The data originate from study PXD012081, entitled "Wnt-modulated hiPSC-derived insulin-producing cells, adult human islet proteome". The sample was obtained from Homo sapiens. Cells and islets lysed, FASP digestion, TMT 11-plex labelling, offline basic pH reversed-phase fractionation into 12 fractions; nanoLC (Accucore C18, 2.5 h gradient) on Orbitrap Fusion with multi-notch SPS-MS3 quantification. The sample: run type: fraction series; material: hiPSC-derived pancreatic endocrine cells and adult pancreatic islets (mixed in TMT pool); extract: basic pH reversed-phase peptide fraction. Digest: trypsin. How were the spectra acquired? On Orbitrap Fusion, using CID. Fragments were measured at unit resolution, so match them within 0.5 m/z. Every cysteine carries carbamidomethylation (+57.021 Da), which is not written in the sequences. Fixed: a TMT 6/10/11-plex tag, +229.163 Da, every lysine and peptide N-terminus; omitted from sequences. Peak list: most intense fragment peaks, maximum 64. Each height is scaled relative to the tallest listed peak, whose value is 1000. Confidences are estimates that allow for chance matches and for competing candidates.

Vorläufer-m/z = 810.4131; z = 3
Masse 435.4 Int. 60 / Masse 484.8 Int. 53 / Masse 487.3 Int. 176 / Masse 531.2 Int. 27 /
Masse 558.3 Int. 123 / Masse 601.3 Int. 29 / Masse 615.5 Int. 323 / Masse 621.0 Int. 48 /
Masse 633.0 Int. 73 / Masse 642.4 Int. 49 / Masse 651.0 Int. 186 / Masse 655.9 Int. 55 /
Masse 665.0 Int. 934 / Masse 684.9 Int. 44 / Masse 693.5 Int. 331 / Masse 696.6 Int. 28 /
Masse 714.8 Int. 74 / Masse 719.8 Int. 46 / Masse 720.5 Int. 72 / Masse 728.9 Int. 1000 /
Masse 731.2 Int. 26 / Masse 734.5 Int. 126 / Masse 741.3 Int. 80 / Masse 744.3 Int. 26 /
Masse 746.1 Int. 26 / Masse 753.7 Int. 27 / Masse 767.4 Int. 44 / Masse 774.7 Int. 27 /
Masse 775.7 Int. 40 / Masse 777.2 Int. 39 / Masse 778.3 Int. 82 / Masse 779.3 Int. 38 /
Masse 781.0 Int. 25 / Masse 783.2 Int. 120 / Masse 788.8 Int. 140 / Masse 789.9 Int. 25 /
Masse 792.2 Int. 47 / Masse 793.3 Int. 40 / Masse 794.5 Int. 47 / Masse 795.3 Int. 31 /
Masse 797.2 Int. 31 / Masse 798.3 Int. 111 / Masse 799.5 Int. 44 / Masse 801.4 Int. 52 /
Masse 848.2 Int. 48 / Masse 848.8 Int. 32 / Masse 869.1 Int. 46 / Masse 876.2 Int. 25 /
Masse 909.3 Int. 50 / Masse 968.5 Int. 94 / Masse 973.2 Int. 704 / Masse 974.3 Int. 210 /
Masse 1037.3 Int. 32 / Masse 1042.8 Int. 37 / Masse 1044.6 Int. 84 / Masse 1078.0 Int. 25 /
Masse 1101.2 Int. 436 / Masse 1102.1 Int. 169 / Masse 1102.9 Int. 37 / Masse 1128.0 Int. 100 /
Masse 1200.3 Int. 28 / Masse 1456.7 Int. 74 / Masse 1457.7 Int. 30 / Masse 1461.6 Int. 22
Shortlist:
1. SGSHTVAVM(ox)NVGAPAAGM(ox)NAAVR | 99%
Chemical formula: C97[13C]4H170N31[15N]O33S2
Intensity explained: 74%
Protein match: ATP-dependent 6-phosphofructokinase, muscle type (PFKM, P08237)
Position in protein: 398-420
Protein's organism: Homo sapiens
Neutral mass: 2428.217 Da
What each peak is: 484.8 [b8++], 487.3 [y10++], 558.3 [b9++], 615.5 [b10++], 651.0 [y20-H2O+++], 665.0 [b11++], 693.5 [b12++], 728.9 [b13++], 731.2 [y15++], 734.5 [y7], 781.0 [y16++], 798.3 [b6], 799.5 [b6 isotope], 968.5 [b8], 973.2 [y10], 974.3 [y10 isotope], 1044.6 [y11], 1101.2 [y12], 1102.1 [y12 isotope], 1128.0 [b22++], 1456.7 [b13], 1457.7 [b13 isotope], 1461.6 [y15]